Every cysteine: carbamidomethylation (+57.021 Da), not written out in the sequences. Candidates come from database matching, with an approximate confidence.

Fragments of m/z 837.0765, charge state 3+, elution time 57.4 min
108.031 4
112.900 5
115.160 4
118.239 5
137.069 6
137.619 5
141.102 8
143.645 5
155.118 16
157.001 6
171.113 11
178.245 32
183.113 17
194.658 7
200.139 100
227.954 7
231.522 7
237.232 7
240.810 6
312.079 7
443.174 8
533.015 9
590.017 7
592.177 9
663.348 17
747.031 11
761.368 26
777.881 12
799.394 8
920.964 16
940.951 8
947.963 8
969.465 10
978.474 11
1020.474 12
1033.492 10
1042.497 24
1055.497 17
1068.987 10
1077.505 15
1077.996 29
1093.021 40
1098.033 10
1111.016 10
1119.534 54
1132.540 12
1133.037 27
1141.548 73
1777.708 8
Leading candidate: NIPTEDLENLENLVLTPYQQK plus a calcium ion in place of two protons (+37.947 Da), site not determined (prob. 0.30) or something else (prob. 0.70)
Observed mass: 2508.208 Da
Ions assigned:
663.35	y5
799.39	y13^2
1042.50	y17^2
1093.02	y18^2
1141.55	y19^2
761.37	y19^3
969.47	y16-NH3^2
1033.49	y17-H2O^2
1132.54	y19-H2O^2
1133.04	y19-NH3^2
200.14	a2
443.17	PTED internal

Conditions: The material is from Prevotella intermedia ATCC 25611 = DSM 20706. Experimental condition: strain: ATCC 25611. Proteins were subjected to digestion with trypsin. The mass spectrometer used for acquisition was Orbitrap Fusion Lumos.